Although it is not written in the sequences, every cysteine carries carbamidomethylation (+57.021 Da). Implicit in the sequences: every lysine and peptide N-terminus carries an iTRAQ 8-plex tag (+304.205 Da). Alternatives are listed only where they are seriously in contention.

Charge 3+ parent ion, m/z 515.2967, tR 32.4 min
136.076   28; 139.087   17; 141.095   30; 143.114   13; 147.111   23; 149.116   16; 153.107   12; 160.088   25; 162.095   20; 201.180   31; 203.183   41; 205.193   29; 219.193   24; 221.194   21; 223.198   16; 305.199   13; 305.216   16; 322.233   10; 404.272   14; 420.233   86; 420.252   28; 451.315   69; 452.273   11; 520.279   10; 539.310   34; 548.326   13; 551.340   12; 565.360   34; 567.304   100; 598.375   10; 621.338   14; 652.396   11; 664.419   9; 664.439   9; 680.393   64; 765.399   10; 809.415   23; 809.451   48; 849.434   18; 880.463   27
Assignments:
* 451.315 = y1
* 565.360 = y2
* 664.439 = y3
* 420.233 = b1
* 567.304 = b2
* 680.393 = b3
* 809.415 = b4
* 880.463 = b5
* 548.326 = y2-NH3
* 539.310 = a2
* 652.396 = a3
Peptide matches:
- DFLEAVNK (0.90)
Modified residues: only the fixed ones
Precursor error: -11.9 ppm
Intensity explained: 45%
Stretches of unproven order: none

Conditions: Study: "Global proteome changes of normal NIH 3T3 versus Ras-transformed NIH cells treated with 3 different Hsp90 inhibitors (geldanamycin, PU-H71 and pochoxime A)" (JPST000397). The sample derives from Mus musculus. Sample conditions: material: cultured fibroblast cells; time: 24 h treatment; medium: DMEM with 10% fetal bovine serum; mixed in run: normal NIH-3T3 and Ras-transformed NIH-3T3 cells treated with vehicle (DMSO), geldanamycin, PU-H71 or pochoxime A. The proteins had been digested by trypsin. The mass spectrometer was TripleTOF 5600.